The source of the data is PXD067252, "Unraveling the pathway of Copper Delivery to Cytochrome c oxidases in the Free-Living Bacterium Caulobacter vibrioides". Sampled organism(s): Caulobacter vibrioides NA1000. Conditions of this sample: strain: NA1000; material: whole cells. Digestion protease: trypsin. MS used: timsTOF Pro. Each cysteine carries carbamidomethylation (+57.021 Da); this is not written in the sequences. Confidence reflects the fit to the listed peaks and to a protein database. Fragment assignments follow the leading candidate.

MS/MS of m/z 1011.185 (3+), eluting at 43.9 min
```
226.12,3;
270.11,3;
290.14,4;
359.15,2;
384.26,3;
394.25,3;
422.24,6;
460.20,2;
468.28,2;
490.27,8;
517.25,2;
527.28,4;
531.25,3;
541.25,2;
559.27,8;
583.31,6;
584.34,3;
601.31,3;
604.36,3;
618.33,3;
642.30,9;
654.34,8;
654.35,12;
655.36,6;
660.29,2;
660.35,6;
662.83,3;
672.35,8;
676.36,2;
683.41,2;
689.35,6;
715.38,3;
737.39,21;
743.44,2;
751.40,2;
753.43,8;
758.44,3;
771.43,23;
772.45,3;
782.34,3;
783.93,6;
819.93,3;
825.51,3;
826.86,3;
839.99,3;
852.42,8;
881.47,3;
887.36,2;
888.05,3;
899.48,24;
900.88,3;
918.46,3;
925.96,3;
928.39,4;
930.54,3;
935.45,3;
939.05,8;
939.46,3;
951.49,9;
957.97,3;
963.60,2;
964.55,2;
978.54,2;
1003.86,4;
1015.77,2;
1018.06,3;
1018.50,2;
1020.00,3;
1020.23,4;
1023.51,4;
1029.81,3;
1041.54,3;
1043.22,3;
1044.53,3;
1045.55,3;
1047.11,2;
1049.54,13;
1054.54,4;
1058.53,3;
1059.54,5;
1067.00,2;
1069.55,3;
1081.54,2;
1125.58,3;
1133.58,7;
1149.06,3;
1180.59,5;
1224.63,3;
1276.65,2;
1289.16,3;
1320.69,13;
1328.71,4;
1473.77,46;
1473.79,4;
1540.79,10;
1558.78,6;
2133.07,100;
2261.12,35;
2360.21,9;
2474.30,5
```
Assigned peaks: y2 +DR 290.14; y4 +SI 490.27; y5 +Q 618.33; y6 +A 689.35; y7 +Y 852.42; y8 +V 951.49; y10++ +LT 583.31; y12++ +PG 660.35; y14 +PG 1473.77; y14++ 737.39; y17++ +FTE 925.96; y19++ +GQ 1018.50; y20 +P 2133.07; y21 +Q 2261.12; y22 +V 2360.21; y22++ 1180.59; b6 559.27; b7 +L 672.35; b8 +V 771.43; b9 +Q 899.48; b13 1328.71; b15 +TE 1558.78; y20-NH3++ 1058.53; b6-H2O 541.25; b7-H2O 654.35; b9-H2O 881.47; b10-H2O 978.54; b15-H2O 1540.79; internal QP 226.12; internal PGPGL 422.24; internal PGLTV 468.28; internal PGQFT 531.25
Top candidate: TDVAATLVQPGQFTEPGPGLTVYAQSIDR - 99%
Chemical formula: C134H211N35O45; Theoretical neutral mass: 3030.5298 Da; Intensity explained: 61%; Measured neutral mass: 3030.533 Da